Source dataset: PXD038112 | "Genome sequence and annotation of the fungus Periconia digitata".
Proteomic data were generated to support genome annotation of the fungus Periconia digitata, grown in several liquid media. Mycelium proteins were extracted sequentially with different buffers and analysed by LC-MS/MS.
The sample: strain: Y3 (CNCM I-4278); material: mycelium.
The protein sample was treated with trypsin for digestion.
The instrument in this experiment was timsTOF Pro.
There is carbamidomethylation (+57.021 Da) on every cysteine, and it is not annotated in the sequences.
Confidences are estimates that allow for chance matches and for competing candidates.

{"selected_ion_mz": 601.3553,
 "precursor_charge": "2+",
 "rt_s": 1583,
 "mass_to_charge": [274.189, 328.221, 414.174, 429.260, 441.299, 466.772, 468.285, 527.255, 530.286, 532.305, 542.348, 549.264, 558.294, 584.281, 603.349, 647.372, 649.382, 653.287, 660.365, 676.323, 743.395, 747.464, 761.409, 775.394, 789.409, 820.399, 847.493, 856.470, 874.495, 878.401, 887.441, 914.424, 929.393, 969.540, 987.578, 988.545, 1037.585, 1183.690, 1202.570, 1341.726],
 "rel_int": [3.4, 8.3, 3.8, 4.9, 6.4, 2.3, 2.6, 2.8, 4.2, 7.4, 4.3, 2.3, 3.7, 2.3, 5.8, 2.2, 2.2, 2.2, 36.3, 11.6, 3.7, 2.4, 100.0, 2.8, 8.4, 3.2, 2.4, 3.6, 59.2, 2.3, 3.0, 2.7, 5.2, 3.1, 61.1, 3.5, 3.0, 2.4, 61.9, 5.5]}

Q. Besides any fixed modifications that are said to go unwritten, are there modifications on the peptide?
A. No, nothing to report.

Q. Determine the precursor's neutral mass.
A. Evaluating 2 × (m/z − 1.00728) gives 1200.696 Da.

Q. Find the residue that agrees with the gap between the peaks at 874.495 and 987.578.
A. The gap is 113.083, which matches leucine or isoleucine (L/I), residue mass 113.084.

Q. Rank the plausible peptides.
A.
* TILITGASAGIGK 99%

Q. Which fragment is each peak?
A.
y9	761.409
y11	987.578
y10	874.495
y8	660.365
b3	328.221
y6	532.305
b4	441.299
y7	603.349
b5	542.348
y9-18	743.395
b12-18	1037.585

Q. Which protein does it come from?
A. NAD(P)-binding protein (PDIGIT_LOCUS15416, A0A9W4UTS8), residues 61 to 73.

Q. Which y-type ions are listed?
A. y6, y7, y8, y9, y10 and y11.

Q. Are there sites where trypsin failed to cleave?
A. None present.